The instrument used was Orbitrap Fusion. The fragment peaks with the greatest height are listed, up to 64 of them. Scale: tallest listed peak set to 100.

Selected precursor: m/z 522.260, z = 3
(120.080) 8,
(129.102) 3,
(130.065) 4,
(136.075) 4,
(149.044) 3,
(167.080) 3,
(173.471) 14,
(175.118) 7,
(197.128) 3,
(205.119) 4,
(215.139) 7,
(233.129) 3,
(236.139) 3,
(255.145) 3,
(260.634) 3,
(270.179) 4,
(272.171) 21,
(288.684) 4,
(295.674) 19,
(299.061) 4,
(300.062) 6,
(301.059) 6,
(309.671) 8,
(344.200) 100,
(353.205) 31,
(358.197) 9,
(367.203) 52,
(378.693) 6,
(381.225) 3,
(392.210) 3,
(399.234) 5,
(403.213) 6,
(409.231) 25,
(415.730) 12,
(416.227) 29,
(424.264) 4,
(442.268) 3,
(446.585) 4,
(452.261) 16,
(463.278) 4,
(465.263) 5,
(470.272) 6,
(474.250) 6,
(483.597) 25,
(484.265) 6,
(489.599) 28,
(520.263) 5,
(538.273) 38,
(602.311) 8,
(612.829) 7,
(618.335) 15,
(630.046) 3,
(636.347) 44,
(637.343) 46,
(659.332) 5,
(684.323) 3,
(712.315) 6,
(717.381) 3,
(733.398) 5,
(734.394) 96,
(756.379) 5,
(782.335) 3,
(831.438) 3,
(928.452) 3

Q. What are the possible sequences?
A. ELRAPS[Phospho]PPVEHPR (high, 99%)

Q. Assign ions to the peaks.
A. 175.118 y1; 197.128 internal-PV; 205.119 y3^2+; 215.139 a2; 255.145 y2-17; 260.634 y4-18^2+; 272.171 y2; 367.203 b7-98^2+; 381.225 b3-18; 399.234 b3; 409.231 y3; 415.730 b8-98^2+; 416.227 y7^2+; 452.261 b4-18; 465.263 b9-98^2+; 470.272 b4; 489.599 prec-98^3+; 520.263 y4-18; 538.273 y4; 612.829 y11-98^2+; 636.347 b6-98; 637.343 y5; 733.398 b7-98; 734.394 y6

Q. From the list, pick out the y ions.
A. y1, y2, y3, y4, y5, y6 and y7.